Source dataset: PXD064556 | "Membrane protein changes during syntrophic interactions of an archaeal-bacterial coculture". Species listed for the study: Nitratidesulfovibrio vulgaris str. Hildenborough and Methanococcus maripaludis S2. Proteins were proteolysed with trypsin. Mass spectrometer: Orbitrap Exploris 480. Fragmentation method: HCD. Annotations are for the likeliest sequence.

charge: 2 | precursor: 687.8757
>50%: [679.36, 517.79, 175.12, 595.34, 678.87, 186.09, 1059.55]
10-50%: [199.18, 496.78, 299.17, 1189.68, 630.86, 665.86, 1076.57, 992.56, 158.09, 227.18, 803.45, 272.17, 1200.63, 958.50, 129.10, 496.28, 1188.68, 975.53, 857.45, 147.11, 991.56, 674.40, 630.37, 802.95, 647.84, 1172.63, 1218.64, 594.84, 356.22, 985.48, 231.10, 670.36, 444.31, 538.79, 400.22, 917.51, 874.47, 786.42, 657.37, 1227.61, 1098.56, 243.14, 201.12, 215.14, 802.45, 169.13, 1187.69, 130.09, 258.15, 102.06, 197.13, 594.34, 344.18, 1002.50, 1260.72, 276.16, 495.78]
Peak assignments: 175.12 -> y1 +R, 444.31 -> y3 +LR, 674.40 -> y5 +TE, 874.47 -> y7 +AE, 975.53 -> y8 +T, 1076.57 -> y9 +T, 538.79 -> y9^2, 595.34 -> y10^2 +L, 630.86 -> y11^2 +A, 186.09 -> b2 +NA, 299.17 -> b3 +L, 400.22 -> b4 +T, 1200.63 -> b11, 657.37 -> y5-NH3, 786.42 -> y6-NH3, 857.45 -> y7-NH3, 958.50 -> y8-NH3, 1059.55 -> y9-NH3, 1172.63 -> y10-NH3, 158.09 -> a2, 678.87 -> precursor-H2O^2, 679.36 -> precursor-NH3^2, 197.13 -> int LT-H2O, 215.14 -> int LT, 231.10 -> int ET, 243.14 -> int EL, 344.18 -> int TEL, 102.06 -> immonium E
Best match: NALTTAETELRR (99%)
Molecular formula: C56H99N19O21 | Share of listed intensity explained: 51% | Bonds covered: 8 of 11 | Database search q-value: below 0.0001 | Measured neutral mass: 1373.737 Da | Order taken from the database: A6-E7, T8-E9, L10-R11